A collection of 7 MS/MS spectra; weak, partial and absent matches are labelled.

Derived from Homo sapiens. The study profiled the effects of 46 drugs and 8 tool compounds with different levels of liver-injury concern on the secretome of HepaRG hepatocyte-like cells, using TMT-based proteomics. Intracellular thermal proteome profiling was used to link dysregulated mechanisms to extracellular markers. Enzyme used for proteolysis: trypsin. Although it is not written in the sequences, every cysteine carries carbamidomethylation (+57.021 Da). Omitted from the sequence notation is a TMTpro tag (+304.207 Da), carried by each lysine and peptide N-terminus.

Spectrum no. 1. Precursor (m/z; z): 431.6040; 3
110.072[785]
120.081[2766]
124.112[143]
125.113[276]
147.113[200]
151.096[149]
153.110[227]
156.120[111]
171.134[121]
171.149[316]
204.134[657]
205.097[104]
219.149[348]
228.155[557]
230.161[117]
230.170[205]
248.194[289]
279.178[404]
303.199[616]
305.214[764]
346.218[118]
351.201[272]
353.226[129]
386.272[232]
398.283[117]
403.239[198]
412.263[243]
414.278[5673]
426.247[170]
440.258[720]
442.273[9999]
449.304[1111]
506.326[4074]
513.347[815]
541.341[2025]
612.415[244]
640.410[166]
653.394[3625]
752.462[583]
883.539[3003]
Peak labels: no ion series assigned
Top hit: no peptide assigned

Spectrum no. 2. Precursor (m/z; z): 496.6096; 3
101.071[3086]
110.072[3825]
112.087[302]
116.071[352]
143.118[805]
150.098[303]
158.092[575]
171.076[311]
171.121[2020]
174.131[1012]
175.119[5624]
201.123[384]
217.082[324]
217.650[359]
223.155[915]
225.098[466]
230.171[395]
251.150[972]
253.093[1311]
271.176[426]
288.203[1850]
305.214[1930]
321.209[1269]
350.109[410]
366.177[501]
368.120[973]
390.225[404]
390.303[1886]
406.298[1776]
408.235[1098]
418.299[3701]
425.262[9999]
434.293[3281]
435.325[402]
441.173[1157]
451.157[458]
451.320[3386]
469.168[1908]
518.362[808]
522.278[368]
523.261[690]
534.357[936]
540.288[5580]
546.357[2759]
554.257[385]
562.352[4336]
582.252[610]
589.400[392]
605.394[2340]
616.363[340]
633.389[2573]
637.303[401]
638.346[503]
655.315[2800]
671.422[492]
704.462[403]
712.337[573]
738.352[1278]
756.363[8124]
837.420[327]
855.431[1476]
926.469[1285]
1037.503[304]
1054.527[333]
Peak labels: no ion series assigned
Top hit: unassigned

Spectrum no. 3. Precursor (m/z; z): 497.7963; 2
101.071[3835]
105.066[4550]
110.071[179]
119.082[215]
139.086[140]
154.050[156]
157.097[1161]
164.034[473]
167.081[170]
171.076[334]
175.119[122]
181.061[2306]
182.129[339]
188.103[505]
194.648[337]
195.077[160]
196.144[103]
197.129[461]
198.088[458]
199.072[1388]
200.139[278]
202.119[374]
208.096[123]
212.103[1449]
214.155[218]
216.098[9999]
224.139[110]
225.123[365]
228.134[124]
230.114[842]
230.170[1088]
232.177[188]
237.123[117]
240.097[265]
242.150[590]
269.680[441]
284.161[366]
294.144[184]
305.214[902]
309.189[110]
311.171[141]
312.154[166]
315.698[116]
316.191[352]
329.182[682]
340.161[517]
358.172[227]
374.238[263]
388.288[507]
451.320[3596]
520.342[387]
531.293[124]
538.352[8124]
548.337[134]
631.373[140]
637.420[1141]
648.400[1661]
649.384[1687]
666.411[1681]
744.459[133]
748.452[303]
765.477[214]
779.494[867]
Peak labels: no ion series assigned
Top hit: none found

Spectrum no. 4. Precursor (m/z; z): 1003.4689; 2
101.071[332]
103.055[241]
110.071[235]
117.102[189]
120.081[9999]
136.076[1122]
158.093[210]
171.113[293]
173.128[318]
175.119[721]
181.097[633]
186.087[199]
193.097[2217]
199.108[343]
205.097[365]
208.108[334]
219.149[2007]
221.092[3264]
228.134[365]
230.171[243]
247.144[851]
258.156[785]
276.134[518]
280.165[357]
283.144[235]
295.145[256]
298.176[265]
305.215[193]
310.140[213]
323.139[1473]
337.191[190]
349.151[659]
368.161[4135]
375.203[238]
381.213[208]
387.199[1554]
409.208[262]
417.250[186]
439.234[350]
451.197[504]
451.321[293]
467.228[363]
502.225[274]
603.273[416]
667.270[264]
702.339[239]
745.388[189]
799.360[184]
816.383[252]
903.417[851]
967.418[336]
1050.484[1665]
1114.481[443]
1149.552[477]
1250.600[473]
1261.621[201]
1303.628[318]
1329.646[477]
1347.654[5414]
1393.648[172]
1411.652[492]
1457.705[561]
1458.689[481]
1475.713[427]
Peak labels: no ion series assigned
Top hit: no confident match

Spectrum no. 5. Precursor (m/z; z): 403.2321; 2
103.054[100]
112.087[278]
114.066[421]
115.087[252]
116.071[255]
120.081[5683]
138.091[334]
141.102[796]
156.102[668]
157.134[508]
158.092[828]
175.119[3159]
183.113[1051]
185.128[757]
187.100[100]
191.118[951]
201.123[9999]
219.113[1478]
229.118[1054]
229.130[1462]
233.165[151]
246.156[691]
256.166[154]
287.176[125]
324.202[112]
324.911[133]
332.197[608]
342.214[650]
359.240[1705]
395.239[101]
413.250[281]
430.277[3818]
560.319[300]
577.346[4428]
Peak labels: no ion series assigned
Top hit: unknown

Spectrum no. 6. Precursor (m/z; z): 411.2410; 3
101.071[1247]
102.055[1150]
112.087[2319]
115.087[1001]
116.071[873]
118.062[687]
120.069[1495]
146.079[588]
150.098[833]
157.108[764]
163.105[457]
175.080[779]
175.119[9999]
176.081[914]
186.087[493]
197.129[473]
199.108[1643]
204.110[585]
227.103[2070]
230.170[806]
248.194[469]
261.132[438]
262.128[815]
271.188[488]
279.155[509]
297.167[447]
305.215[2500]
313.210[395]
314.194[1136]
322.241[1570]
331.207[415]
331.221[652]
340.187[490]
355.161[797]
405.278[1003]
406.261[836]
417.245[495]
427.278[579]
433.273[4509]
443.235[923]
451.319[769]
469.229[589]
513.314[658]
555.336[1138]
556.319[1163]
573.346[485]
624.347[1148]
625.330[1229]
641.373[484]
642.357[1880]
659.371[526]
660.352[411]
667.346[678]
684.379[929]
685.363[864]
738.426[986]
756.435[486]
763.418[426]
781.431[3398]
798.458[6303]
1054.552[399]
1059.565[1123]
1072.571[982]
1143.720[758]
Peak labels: 101.071 Imm-Q; 102.055 Imm-E; 112.087 Imm-R-NH3; 157.108 y1-H2O; 175.119 y1; 305.215 whole tag; 313.210 y2-H2O; 314.194 y2-NH3; 331.221 y2; 340.187 int(PEL); 405.278 a1; 433.273 b1; 443.235 y3-NH3; 469.229 int(PELE); 555.336 y4-H2O; 556.319 y4-NH3; 573.346 y4; 625.330 int(PELER); 659.371 b3; 684.379 y5-H2O; 685.363 y5-NH3; 781.431 y6-H2O
Top hit: QPELERR
Posterior probability: 60%

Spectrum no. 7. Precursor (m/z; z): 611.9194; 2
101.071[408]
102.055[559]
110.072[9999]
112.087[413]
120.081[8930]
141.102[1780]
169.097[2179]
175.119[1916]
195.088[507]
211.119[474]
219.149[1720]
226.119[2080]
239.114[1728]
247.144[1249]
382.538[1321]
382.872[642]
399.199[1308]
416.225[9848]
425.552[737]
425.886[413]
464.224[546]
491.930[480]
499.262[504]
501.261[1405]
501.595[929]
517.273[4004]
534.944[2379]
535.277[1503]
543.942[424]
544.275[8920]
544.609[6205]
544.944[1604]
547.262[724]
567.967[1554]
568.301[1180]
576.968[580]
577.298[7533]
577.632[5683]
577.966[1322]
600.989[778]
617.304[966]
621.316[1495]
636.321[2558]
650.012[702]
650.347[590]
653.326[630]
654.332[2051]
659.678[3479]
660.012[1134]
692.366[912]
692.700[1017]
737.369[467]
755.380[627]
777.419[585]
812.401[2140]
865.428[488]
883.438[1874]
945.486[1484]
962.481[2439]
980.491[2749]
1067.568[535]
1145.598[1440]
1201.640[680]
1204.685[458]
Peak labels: no ion series assigned
Top hit: unassigned